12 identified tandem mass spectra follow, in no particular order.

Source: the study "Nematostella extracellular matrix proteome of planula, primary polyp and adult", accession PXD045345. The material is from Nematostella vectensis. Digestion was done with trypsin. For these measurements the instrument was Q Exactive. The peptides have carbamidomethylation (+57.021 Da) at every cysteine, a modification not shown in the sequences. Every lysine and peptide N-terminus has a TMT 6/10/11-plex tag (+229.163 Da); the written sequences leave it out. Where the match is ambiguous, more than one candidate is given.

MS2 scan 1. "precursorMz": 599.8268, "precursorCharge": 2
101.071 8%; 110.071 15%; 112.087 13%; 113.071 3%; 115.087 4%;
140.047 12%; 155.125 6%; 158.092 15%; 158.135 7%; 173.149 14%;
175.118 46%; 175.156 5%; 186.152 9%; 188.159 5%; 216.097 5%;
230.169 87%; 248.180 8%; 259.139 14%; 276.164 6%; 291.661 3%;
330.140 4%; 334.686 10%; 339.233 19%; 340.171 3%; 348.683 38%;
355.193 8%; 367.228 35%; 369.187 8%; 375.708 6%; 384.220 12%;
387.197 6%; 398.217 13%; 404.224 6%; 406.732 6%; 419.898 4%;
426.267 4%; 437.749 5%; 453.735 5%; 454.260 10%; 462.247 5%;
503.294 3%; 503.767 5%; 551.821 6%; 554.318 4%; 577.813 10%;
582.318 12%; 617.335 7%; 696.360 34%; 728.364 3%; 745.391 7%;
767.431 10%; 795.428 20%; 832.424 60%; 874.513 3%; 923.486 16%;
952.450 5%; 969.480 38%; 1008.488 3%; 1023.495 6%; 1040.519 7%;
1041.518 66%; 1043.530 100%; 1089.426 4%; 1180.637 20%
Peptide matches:
1. HSQNVQTR - 0.99
Modified residues: only the fixed ones
Matched intensity: 57%
Assignments: 101.071 imm Q | 110.071 imm H | 112.087 imm R-NH3 | 158.092 y1-NH3 | 175.118 y1 | 216.097 internal SQ | 230.169 cleaved tag | 259.139 y2-NH3 | 276.164 y2 | 330.140 internal SQN | 339.233 a1 | 340.171 b4-NH3²⁺ | 348.683 b4²⁺ | 367.228 b1 | 387.197 y3-NH3 | 398.217 b5²⁺ | 404.224 y3 | 426.267 a2 | 453.735 b6-NH3²⁺ | 454.260 b2 | 462.247 b6²⁺ | 503.294 y4 | 503.767 b7-H2O²⁺ | 554.318 a3 | 582.318 b3 | 617.335 y5 | 696.360 b4 | 728.364 y6-NH3 | 745.391 y6 | 767.431 a5 | 795.428 b5 | 832.424 y7 | 923.486 b6

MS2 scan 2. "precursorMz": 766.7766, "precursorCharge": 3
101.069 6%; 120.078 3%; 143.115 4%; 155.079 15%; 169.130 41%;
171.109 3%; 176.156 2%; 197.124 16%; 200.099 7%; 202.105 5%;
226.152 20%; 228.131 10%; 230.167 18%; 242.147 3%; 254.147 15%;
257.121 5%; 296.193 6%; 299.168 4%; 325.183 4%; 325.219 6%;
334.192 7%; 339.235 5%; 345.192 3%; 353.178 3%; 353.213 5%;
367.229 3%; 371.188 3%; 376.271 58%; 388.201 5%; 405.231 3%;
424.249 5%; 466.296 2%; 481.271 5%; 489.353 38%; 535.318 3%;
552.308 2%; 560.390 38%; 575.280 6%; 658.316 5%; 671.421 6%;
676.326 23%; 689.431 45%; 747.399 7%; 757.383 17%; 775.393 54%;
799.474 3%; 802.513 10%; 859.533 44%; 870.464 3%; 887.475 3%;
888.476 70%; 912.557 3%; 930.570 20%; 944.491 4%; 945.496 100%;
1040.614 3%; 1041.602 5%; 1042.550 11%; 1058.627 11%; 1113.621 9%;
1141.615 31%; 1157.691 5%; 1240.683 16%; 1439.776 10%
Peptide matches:
1. DTETVLGPVVQAGIEALK - 0.99
Modified residues: only the fixed ones
Matched intensity: 91%
Assignments: 101.069 imm Q | 143.115 internal LG-CO | 155.079 internal GP | 169.130 internal PV-CO | 171.109 internal LG | 197.124 internal PV | 200.099 internal QA | 228.131 internal VQ | 230.167 cleaved tag | 242.147 internal AGI | 254.147 internal GPV | 257.121 internal QAG | 296.193 internal PVV | 299.168 internal VQA | 345.192 b1 | 353.213 internal GPVV | 367.229 internal VLGP | 371.188 internal AGIE | 376.271 y1 | 424.249 internal PVVQ | 489.353 y2 | 552.308 internal PVVQAG | 560.390 y3 | 575.280 b3 | 658.316 b4-H2O | 671.421 y4-H2O | 676.326 b4 | 689.431 y4 | 747.399 a5 | 757.383 b5-H2O | 775.393 b5 | 802.513 y5 | 859.533 y6 | 870.464 b6-H2O | 888.476 b6 | 912.557 y7-H2O | 930.570 y7 | 945.496 b7 | 1040.614 y8-H2O | 1041.602 y8-NH3 | 1042.550 b8 | 1058.627 y8 | 1113.621 a9 | 1141.615 b9 | 1157.691 y9 | 1240.683 b10 | 1439.776 b12

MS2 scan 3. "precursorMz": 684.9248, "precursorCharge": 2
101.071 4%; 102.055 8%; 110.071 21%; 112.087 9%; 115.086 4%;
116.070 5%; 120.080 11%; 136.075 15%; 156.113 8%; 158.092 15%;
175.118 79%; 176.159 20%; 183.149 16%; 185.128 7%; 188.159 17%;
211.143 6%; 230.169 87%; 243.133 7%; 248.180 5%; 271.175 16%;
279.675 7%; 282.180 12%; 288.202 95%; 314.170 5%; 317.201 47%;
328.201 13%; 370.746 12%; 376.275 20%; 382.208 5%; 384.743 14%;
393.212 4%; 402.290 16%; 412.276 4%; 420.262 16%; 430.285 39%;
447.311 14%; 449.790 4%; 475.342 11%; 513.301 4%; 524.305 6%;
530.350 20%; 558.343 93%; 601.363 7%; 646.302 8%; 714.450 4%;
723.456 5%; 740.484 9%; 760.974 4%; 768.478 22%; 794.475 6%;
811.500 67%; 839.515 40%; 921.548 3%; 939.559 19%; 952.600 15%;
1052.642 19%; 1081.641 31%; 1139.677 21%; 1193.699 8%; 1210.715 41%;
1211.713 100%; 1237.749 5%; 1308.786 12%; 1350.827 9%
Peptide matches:
1. SLQPIALELR - 0.99
Modified residues: only the fixed ones
Matched intensity: 66%
Assignments: 101.071 imm Q | 102.055 imm E | 112.087 imm R-NH3 | 158.092 y1-NH3 | 175.118 y1 | 183.149 internal PI-CO | 185.128 internal IA | 211.143 internal PI | 230.169 cleaved tag | 243.133 internal LE | 271.175 y2-NH3 | 282.180 internal PIA | 288.202 y2 | 314.170 internal ALE | 317.201 b1 | 402.290 a2 | 412.276 b2-H2O | 430.285 b2 | 513.301 y4-NH3 | 524.305 internal PIALE | 530.350 a3 | 558.343 b3 | 601.363 y5 | 714.450 y6 | 740.484 a5 | 768.478 b5 | 794.475 y7-NH3 | 811.500 y7 | 839.515 b6 | 921.548 y8-H2O | 939.559 y8 | 952.600 b7 | 1052.642 y9 | 1081.641 b8

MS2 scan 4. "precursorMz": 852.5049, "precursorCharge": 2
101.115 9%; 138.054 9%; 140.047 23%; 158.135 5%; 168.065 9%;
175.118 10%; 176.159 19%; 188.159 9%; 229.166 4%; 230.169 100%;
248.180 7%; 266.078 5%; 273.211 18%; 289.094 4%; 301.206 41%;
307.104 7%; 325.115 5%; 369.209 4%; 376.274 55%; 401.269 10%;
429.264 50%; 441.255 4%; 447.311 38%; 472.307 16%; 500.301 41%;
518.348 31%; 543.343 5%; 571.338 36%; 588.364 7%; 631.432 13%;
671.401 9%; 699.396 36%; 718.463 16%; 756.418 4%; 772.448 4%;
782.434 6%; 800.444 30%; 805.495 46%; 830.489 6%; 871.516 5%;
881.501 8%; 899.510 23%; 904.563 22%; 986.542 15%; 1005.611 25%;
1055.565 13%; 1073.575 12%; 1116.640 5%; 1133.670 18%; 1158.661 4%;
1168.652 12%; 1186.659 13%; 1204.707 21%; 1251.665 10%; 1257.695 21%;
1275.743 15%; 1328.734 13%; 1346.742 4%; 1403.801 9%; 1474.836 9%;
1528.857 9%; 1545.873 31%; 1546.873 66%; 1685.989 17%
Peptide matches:
1. AQAAQTVSSLAAK - 0.99
Modified residues: only the fixed ones
Matched intensity: 75%
Assignments: 230.169 cleaved tag | 273.211 a1 | 301.206 b1 | 376.274 y1 | 401.269 a2 | 429.264 b2 | 447.311 y2 | 472.307 a3 | 500.301 b3 | 518.348 y3 | 543.343 a4 | 571.338 b4 | 631.432 y4 | 671.401 a5 | 699.396 b5 | 718.463 y5 | 772.448 a6 | 782.434 b6-H2O | 800.444 b6 | 805.495 y6 | 871.516 a7 | 881.501 b7-H2O | 899.510 b7 | 904.563 y7 | 986.542 b8 | 1005.611 y8 | 1055.565 b9-H2O | 1073.575 b9 | 1116.640 y9-NH3 | 1133.670 y9 | 1158.661 a10 | 1168.652 b10-H2O | 1186.659 b10 | 1204.707 y10 | 1257.695 b11 | 1275.743 y11 | 1328.734 b12 | 1403.801 y12

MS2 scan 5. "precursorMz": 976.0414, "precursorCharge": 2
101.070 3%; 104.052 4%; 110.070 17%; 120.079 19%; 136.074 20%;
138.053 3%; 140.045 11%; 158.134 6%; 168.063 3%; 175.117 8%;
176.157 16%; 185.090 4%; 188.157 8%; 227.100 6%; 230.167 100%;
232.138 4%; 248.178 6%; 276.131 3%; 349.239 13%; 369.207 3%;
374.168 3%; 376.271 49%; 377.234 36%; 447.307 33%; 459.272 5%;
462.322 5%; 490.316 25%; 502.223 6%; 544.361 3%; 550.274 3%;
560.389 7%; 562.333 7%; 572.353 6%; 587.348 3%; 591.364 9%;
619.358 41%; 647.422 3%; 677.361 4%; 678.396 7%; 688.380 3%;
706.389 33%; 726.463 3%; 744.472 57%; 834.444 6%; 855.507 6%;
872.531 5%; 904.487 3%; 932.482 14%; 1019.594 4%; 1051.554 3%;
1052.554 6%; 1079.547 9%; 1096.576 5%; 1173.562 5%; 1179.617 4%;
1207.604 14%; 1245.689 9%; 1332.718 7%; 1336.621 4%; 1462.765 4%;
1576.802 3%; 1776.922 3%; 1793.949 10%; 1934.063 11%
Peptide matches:
1. FLESPEFQPSIAK - 0.99
Modified residues: only the fixed ones
Matched intensity: 74%
Assignments: 101.070 imm Q | 120.079 imm F | 185.090 internal SP | 227.100 internal PE | 230.167 cleaved tag | 276.131 internal FQ | 349.239 a1 | 369.207 internal PSIA | 374.168 internal PEF | 376.271 y1 | 377.234 b1 | 447.307 y2 | 462.322 a2 | 490.316 b2 | 502.223 internal PEFQ | 560.389 y3 | 591.364 a3 | 619.358 b3 | 647.422 y4 | 678.396 a4 | 688.380 b4-H2O | 706.389 b4 | 726.463 y5-H2O | 744.472 y5 | 855.507 y6-NH3 | 872.531 y6 | 904.487 a6 | 932.482 b6 | 1019.594 y7 | 1051.554 a7 | 1079.547 b7 | 1179.617 a8 | 1207.604 b8 | 1245.689 y9 | 1332.718 y10

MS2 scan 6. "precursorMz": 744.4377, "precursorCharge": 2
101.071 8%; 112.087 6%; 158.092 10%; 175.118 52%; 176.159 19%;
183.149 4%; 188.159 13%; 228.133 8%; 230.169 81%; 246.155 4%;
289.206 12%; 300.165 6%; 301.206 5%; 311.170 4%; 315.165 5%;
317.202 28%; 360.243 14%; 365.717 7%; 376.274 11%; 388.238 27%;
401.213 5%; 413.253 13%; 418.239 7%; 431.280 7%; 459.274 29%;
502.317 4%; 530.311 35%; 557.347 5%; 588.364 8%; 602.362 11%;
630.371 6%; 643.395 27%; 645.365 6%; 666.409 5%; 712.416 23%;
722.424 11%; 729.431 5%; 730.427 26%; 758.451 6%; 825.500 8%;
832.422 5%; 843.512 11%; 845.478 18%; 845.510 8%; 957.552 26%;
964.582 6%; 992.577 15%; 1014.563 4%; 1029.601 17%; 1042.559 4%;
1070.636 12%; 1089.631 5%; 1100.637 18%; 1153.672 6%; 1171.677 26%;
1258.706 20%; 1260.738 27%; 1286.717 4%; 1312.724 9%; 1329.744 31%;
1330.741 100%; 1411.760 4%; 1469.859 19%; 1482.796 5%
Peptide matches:
1. SAAALSLNITAAR - 0.99
Modified residues: only the fixed ones
Matched intensity: 59%
Assignments: 112.087 imm R-NH3 | 158.092 y1-NH3 | 175.118 y1 | 228.133 internal LN | 230.169 cleaved tag | 246.155 y2 | 289.206 a1 | 300.165 y3-NH3 | 315.165 internal SLN | 317.202 b1 | 360.243 a2 | 388.238 b2 | 401.213 y4-NH3 | 418.239 y4 | 431.280 a3 | 459.274 b3 | 502.317 a4 | 530.311 b4 | 643.395 b5 | 645.365 y6 | 712.416 b6-H2O | 730.427 b6 | 758.451 y7 | 825.500 b7-H2O | 843.512 b7 | 845.478 y8 | 957.552 b8 | 1029.601 y10 | 1070.636 b9 | 1100.637 y11 | 1153.672 b10-H2O | 1171.677 b10

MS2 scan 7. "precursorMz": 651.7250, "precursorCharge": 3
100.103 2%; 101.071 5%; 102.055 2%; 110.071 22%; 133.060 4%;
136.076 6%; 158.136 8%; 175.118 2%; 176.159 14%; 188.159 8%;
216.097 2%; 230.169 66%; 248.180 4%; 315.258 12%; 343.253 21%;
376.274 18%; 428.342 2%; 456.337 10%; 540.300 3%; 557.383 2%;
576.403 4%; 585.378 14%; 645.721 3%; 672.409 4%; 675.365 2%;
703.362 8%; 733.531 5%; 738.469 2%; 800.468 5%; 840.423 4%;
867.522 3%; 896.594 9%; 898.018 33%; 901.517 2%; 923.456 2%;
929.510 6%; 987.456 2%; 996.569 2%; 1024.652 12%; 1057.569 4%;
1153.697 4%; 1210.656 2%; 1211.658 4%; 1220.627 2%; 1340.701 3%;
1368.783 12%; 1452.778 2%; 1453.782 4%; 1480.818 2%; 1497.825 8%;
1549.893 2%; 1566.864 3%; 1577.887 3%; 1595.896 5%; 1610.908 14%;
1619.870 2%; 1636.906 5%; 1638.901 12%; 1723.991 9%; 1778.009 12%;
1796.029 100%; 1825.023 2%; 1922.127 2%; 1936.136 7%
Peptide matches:
1. LLESQEQYKK - 0.99
Modified residues: only the fixed ones
Matched intensity: 45%
Assignments: 101.071 imm Q | 102.055 imm E | 136.076 imm Y | 230.169 cleaved tag | 315.258 a1 | 343.253 b1 | 376.274 y1 | 428.342 a2 | 456.337 b2 | 557.383 a3 | 585.378 b3 | 645.721 parent-H2O³⁺ | 672.409 b4 | 733.531 y2 | 800.468 b5 | 896.594 y3 | 901.517 a6 | 929.510 b6 | 1024.652 y4 | 1057.569 b7 | 1153.697 y5 | 1220.627 b8 | 1368.783 y7 | 1497.825 y8 | 1549.893 a9 | 1577.887 b9 | 1610.908 y9

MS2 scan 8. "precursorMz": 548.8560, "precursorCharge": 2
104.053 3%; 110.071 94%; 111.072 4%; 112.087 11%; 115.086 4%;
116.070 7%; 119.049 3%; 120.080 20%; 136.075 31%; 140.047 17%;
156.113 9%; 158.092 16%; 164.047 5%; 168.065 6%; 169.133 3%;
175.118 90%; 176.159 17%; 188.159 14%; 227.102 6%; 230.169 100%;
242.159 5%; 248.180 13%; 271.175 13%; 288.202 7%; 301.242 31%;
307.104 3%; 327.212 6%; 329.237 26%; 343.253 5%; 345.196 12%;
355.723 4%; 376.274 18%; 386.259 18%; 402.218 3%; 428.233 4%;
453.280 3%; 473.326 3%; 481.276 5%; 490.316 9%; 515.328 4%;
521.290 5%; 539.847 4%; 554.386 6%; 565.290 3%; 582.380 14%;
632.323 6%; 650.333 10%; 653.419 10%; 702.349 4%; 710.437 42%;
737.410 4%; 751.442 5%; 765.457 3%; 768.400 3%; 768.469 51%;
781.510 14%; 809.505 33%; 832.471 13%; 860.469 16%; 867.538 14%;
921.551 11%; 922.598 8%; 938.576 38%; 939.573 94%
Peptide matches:
1. VGPVAGVLR - 0.99
Modified residues: only the fixed ones
Matched intensity: 47%
Assignments: 112.087 imm R-NH3 | 158.092 y1-NH3 | 175.118 y1 | 230.169 cleaved tag | 271.175 y2-NH3 | 288.202 y2 | 301.242 a1 | 329.237 b1 | 386.259 b2 | 515.328 y5 | 539.847 parent-H2O²⁺ | 554.386 a4 | 582.380 b4 | 653.419 b5 | 710.437 b6 | 751.442 y8-NH3 | 768.469 y8 | 781.510 a7 | 809.505 b7

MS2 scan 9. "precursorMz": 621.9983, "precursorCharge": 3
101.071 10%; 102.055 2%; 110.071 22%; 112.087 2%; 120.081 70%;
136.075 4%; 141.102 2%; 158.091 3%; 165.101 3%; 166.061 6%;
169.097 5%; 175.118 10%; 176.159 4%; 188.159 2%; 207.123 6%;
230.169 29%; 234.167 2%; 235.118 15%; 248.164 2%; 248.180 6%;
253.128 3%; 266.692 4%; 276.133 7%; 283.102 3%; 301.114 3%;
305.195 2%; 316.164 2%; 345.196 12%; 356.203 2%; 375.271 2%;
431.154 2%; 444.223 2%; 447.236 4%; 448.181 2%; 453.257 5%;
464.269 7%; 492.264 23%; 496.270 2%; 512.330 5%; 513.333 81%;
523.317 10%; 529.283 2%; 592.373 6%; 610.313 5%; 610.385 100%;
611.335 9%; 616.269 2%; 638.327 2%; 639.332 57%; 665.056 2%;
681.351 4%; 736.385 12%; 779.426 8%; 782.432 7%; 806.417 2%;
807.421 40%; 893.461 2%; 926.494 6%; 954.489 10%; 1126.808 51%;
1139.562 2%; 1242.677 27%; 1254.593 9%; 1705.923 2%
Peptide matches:
1. DFFPAFQGDPHK - 0.99
Modified residues: only the fixed ones
Matched intensity: 76%
Assignments: 101.071 imm Q | 110.071 imm H | 120.081 imm F | 141.102 internal PA-CO | 169.097 internal PA | 207.123 internal PH-CO | 230.169 cleaved tag | 235.118 internal PH | 276.133 internal FQ | 301.114 internal QGD | 316.164 internal FPA | 345.196 b1 | 444.223 internal PAFQ | 447.236 y6-NH3²⁺ | 448.181 internal FQGD | 464.269 a2 | 492.264 b2 | 513.333 y2 | 529.283 y7²⁺ | 592.373 y3-H2O | 610.385 y3 | 611.335 a3 | 616.269 internal PAFQGD | 639.332 b3 | 736.385 b4 | 779.426 a5 | 782.432 y5 | 807.421 b5 | 893.461 y6-NH3 | 926.494 a6 | 954.489 b6 | 1139.562 b8 | 1254.593 b9

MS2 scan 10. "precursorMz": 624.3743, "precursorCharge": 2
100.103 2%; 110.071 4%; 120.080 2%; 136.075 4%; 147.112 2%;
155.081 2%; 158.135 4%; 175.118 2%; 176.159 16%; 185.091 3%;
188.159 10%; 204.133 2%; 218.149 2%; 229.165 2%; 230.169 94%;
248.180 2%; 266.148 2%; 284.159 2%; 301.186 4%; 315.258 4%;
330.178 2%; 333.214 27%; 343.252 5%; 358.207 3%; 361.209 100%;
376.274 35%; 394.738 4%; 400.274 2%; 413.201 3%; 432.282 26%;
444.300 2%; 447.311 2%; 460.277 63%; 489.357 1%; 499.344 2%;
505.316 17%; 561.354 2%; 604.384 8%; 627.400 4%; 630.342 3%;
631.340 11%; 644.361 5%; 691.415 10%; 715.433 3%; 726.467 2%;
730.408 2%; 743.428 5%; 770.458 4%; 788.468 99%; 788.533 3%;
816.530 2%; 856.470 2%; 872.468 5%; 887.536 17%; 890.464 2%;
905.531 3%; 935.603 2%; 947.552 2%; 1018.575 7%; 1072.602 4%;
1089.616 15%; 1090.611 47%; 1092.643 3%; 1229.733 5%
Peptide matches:
1. MVPSVEK - 0.99
Modified residues: only the fixed ones
Matched intensity: 72%
Assignments: 185.091 internal PS | 230.169 cleaved tag | 266.148 internal VPS-H2O | 284.159 internal VPS | 333.214 a1 | 361.209 b1 | 376.274 y1 | 394.738 y5²⁺ | 413.201 internal PSVE | 432.282 a2 | 460.277 b2 | 505.316 y2 | 604.384 y3 | 644.361 b4 | 691.415 y4 | 715.433 a5 | 743.428 b5 | 770.458 y5-H2O | 788.468 y5 | 872.468 b6 | 887.536 y6

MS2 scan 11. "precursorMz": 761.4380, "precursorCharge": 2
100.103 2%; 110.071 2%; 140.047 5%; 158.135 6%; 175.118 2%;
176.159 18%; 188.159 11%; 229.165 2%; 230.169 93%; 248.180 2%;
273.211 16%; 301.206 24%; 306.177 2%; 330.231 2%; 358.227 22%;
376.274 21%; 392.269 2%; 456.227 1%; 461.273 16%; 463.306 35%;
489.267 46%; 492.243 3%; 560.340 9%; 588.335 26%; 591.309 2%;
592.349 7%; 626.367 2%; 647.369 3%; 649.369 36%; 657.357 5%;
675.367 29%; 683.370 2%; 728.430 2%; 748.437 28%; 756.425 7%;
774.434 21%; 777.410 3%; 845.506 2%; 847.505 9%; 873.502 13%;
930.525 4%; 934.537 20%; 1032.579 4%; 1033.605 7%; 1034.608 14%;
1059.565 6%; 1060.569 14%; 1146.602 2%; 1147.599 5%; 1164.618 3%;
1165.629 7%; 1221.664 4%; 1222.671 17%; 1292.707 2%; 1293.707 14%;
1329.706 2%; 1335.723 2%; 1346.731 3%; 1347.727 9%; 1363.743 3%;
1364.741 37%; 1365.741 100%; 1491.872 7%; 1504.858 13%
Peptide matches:
1. AGMVSVVGESK - 0.99
Modified residues: only the fixed ones
Matched intensity: 61%
Assignments: 230.169 cleaved tag | 273.211 a1 | 301.206 b1 | 330.231 a2 | 358.227 b2 | 376.274 y1 | 461.273 a3 | 463.306 y2 | 489.267 b3 | 560.340 a4 | 588.335 b4 | 592.349 y3 | 647.369 a5 | 649.369 y4 | 657.357 b5-H2O | 675.367 b5 | 748.437 y5 | 756.425 b6-H2O | 774.434 b6 | 845.506 a7 | 847.505 y6 | 873.502 b7 | 930.525 b8 | 934.537 y7 | 1033.605 y8 | 1059.565 b9 | 1146.602 b10 | 1221.664 y10

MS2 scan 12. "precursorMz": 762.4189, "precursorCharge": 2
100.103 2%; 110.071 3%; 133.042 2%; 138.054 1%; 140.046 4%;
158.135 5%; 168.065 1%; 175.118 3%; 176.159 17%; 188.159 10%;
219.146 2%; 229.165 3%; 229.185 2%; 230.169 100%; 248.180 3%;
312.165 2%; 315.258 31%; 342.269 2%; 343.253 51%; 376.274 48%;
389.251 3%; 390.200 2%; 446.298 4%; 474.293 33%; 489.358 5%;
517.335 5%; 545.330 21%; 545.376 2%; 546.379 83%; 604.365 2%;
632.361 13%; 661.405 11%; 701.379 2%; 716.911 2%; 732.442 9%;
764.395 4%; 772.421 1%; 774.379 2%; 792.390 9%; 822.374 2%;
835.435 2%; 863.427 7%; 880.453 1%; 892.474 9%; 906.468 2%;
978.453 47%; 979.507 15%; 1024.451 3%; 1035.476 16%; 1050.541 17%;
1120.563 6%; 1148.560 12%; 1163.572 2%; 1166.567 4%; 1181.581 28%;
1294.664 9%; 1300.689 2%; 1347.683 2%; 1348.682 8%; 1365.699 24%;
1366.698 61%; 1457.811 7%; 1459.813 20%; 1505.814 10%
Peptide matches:
1. IMASCADGIK - 0.99
Modified residues: only the fixed ones
Matched intensity: 72%
Assignments: 133.042 imm C(cam) | 230.169 cleaved tag | 315.258 a1 | 343.253 b1 | 376.274 y1 | 446.298 a2 | 474.293 b2 | 489.358 y2 | 517.335 a3 | 545.330 b3 | 546.379 y3 | 604.365 a4 | 632.361 b4 | 661.405 y4 | 732.442 y5 | 764.395 a5 | 774.379 b5-H2O | 792.390 b5 | 835.435 a6 | 863.427 b6 | 892.474 y6 | 978.453 b7 | 979.507 y7 | 1035.476 b8 | 1050.541 y8 | 1120.563 a9 | 1148.560 b9 | 1163.572 y9-H2O | 1181.581 y9